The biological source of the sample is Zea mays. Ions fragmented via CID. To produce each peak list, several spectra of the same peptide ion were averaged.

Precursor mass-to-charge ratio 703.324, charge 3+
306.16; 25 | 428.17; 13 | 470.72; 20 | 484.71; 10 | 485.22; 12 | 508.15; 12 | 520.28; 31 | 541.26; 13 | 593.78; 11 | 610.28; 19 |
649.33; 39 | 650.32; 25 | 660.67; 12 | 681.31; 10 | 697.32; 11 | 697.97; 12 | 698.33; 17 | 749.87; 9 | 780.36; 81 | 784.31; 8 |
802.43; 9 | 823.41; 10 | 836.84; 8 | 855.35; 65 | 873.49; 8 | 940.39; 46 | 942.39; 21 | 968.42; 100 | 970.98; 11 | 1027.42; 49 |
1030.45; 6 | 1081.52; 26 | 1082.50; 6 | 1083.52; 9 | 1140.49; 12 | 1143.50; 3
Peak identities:
y2: 306.16
b9^2+: 428.17
b10^2+: 484.71
b10^2+ isotope: 485.22
internal SC[Carbamidomethyl]ME: 508.15
y4: 520.28
b11^2+: 541.26
y5: 649.33
y5 isotope: 650.32
precursor-18^3+: 697.32
y6: 780.36
b8: 784.31
b16-17^2+: 836.84
b9: 855.35
y7: 940.39
b10: 968.42
y8: 1027.42
b11: 1081.52
y9: 1140.49
Top hit: TANSGHSEAIISC[Carbamidomethyl]METIMR (confidence 0.99)
PTMs: carbamidomethylation on C13 | Elemental formula: C84H142N26O31S3 | Theoretical neutral mass: 2106.9496 Da | Share of listed intensity explained: 75% | Backbone bonds with an ion: 9 of 18 | Residues whose order the peaks leave open: T1-E8, T16-I17, M18-R19